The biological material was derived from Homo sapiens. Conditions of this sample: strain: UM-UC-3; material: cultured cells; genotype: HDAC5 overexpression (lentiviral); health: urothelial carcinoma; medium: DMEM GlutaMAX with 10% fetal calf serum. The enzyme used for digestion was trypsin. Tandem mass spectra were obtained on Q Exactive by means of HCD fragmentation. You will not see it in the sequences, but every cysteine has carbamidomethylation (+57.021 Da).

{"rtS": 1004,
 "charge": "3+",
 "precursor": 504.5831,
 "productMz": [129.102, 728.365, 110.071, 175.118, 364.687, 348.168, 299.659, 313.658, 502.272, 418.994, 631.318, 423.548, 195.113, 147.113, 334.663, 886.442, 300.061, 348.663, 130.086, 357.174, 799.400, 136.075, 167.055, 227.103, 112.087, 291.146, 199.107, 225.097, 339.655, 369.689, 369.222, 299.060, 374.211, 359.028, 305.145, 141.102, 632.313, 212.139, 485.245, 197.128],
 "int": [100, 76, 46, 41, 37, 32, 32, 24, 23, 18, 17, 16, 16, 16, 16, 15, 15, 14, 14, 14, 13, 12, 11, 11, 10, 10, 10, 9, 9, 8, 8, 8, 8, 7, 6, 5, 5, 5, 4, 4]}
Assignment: KICSHSAPEQQAR (very strong)
Calculated mass: 1510.7311 Da | Backbone bonds with an ion: 7 of 12 | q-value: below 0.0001 | Protein: Surfeit locus protein 6 (SURF6, O75683) | Protein positions: 17-29 | Taxon: Homo sapiens
Fragment annotation: y1 = 175.12, y3 = 374.21, y4 = 502.27, y5 = 631.32, y6 = 728.37, y6^2 = 364.69, y7 = 799.40, y8 = 886.44, b5^2 = 313.66, b6^2 = 357.17, y4-17 = 485.25, b5-17^2 = 305.15, b6-18^2 = 348.17, b6-17^2 = 348.66, internal-PE-28 = 199.11, internal-SH = 225.10, internal-PE = 227.10, Imm-H = 110.07, Imm-R-17 = 112.09